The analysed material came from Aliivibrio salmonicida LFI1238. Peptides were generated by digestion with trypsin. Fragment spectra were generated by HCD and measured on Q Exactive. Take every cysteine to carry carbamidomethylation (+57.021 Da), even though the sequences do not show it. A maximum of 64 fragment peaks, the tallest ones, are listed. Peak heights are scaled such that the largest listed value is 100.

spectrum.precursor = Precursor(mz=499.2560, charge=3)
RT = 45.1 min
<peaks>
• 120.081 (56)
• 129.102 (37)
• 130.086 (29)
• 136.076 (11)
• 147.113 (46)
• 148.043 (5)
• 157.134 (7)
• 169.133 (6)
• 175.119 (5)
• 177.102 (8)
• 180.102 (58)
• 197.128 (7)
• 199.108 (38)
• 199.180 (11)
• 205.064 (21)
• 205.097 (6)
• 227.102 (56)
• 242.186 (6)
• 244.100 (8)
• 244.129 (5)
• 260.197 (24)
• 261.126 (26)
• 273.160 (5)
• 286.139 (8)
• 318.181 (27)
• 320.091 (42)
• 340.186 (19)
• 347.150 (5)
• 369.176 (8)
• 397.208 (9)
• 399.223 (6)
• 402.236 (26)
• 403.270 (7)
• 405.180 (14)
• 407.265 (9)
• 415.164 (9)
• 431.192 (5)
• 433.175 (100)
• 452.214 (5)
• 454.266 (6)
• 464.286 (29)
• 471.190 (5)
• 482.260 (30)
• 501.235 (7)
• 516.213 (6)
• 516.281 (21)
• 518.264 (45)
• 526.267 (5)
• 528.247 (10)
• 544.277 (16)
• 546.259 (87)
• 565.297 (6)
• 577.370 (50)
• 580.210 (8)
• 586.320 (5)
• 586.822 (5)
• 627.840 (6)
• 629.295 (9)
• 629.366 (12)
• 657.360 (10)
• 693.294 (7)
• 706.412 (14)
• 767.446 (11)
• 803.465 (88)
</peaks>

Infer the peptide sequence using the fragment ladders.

The uncharged mass of the precursor at m/z 499.2560 (3+) is 1494.746 Da.

For the y series, read from the C-terminus and start from water plus a proton (19.018):
y1 147.113: +128.095 = K
y2 260.197: +113.084 = L/I
y3 407.265: +147.068 = F
y4 464.286: +57.021 = G
y5 577.370: +113.084 = L/I
y6 706.412: +129.042 = E
y7 803.465: +97.053 = P
From the last y ion to the intact peptide (MH+): 692.29 = a gap (residues unknown)

b ladder as read from the N-terminus, with a proton (1.007) as the base:
b2 261.126: +260.119 = a gap that may be L/I + M(+15.99), or P + Y (this step gives no order)
b4 433.175: +172.049 = a gap that may be D + G (this step gives no order)
b5 546.259: +113.084 = L/I
b6 693.294: +147.035 = M(+15.99)

Sequence with mass gaps: [260.119][172.049]LM[Oxidation]PELGFLK. Each L may be isoleucine.

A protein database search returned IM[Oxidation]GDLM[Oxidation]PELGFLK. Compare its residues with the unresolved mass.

- IM[Oxidation]: calculated 260.119, observed 260.119
- GD: calculated 172.048, observed 172.049
Total: 1494.746 Da calculated, 1494.746 Da from the precursor.

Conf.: almost certain
Fragment ions:
147.113  y_1
260.197  y_2
407.265  y_3
464.286  y_4
577.370  y_5
706.412  y_6
803.465  y_7
402.236  y_7^2
261.126  b_2
433.175  b_4
546.259  b_5
693.294  b_6
129.102  y_1-H2O
130.086  y_1-NH3
242.186  y_2-H2O
197.128  b_2-CH4SO
369.176  b_4-CH4SO
415.164  b_4-H2O
482.260  b_5-CH4SO
528.247  b_5-H2O
629.295  b_6-CH4SO
405.180  a_4
518.264  a_5
177.102  int GF-CO
199.108  int PE-CO
205.064  int M[Oxidation]G
205.097  int GF
227.102  int PE
286.139  int GDL
318.181  int LGF
320.091  int M[Oxidation]GD
340.186  int PEL
397.208  int PELG
544.277  int PELGF
657.360  int PELGFL
120.081  imm F